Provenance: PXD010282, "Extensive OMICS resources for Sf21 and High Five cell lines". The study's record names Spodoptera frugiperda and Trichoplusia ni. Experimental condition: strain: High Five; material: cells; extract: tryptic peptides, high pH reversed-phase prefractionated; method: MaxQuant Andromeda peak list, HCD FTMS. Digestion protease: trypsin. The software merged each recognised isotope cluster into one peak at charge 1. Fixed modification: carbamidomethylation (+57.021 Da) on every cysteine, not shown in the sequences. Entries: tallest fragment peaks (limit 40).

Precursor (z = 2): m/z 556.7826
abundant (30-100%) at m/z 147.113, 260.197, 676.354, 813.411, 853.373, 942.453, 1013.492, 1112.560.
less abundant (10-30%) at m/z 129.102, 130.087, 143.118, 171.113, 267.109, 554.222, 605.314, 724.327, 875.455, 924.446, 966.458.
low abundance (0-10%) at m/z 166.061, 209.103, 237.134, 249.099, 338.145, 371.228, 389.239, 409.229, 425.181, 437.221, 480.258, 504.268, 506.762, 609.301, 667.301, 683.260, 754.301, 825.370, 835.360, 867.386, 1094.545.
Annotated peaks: 147.113 y1 +K, 260.197 y2 +L, 389.239 y3 +E, 504.268 y4 +D, 605.314 y5 +T, 676.354 y6 +A, 813.411 y7 +H, 942.453 y8 +E, 1013.492 y9 +A, 171.113 b2 +VA, 609.301 b6, 724.327 b7 +D, 853.373 b8 +E, 966.458 b9 +L, 129.102 y1-H2O, 130.087 y1-NH3, 371.228 y3-H2O, 924.446 y8-H2O, 835.360 b8-H2O, 143.118 a2, 825.370 a8, 1112.560 precursor, 209.103 internal-HA, 249.099 internal-EH-H2O, 267.109 internal-EH, 338.145 internal-AEH, 425.181 internal-HATD
ID: VAEHATDELK - 0.99
PTMs: none
Precursor error: -0.3 ppm
Intensity explained: 87%
Bond coverage: 9 of 9
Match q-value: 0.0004
Source protein: Protein disulfide-isomerase (LOC113501793, A0A7E5WEJ6)
Residues: 468-477
Observed mass: 1111.551 Da